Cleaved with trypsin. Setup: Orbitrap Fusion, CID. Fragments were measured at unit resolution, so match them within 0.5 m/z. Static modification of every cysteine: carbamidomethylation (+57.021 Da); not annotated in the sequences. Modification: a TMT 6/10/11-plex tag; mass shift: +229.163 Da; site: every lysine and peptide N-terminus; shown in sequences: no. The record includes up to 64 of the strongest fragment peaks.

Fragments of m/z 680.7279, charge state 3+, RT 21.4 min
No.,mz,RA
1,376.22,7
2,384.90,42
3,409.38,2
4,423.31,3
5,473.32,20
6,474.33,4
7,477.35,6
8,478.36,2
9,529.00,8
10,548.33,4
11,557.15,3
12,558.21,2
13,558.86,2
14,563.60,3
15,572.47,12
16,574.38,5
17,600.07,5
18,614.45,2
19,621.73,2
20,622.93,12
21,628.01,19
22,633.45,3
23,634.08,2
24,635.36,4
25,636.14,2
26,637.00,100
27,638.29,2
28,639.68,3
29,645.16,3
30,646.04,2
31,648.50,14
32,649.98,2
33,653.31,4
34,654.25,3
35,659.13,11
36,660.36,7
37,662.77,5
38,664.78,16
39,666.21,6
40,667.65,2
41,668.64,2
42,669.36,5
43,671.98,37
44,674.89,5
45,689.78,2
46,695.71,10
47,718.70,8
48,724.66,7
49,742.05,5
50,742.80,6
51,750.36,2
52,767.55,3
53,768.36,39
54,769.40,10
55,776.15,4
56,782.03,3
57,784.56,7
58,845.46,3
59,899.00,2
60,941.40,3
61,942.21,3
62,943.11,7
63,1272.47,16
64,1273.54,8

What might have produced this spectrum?
KGNSPNSEPPTPK
Certainty: 0.99
Alternatives: -

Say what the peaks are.
* 376.22 = y1
* 384.90 = y5²⁺
* 473.32 = y2
* 474.33 = y2 13C
* 529.00 = b6²⁺
* 572.47 = b7²⁺
* 574.38 = y3
* 628.01 = b8-H2O²⁺
* 637.00 = b8²⁺
* 653.31 = y4-H2O
* 768.36 = y5
* 769.40 = y5 13C
* 784.56 = b11²⁺
* 845.46 = b4
* 1272.47 = b8
* 1273.54 = b8 13C

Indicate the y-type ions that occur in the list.
y1, y2, y3 and y5.

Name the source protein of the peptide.
Protein PRRC2A (PRRC2A, P48634), residues 377 to 389.